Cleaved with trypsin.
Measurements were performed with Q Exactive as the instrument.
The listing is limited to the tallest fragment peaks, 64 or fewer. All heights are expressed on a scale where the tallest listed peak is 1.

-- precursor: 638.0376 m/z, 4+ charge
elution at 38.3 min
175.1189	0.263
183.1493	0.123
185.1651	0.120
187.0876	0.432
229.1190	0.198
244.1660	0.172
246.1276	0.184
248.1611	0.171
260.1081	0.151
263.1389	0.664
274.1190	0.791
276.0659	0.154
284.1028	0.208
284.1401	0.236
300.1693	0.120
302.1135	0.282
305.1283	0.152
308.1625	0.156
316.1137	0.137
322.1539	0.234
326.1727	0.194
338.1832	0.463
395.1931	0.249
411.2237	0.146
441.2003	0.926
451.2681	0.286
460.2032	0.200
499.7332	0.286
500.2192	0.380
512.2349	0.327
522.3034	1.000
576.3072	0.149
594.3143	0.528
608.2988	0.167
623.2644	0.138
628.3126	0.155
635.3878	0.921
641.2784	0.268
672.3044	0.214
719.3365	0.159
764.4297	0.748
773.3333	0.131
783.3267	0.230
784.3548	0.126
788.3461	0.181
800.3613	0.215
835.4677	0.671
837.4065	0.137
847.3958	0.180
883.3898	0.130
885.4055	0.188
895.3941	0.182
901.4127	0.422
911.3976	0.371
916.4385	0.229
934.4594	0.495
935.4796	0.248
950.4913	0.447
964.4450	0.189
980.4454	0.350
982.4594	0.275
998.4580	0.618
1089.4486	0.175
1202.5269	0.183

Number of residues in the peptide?
Number of residues: 19.

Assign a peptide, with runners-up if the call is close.
DWKPWTDC(cam)LWYPTQNM(ox)YTK 99%

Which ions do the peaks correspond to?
{"a2": 274.1190, "y8": 998.4580, "y8-CH4SO": 934.4594, "y7": 901.4127, "b7-H2O": 911.3976, "y8-H2O": 980.4454, "y8++": 499.7332, "b2": 302.1135, "y6-NH3": 783.3267, "y6": 800.3613, "y5": 672.3044, "b2-H2O": 284.1028, "int(C(cam)LW)": 460.2032, "b9": 1202.5269, "b8": 1089.4486, "y2": 248.1611, "y3": 411.2237, "int(C(cam)LWY)": 623.2644, "y7-CH4SO": 837.4065, "int(PWTDC(cam)L)": 773.3333, "y7-H2O": 883.3898}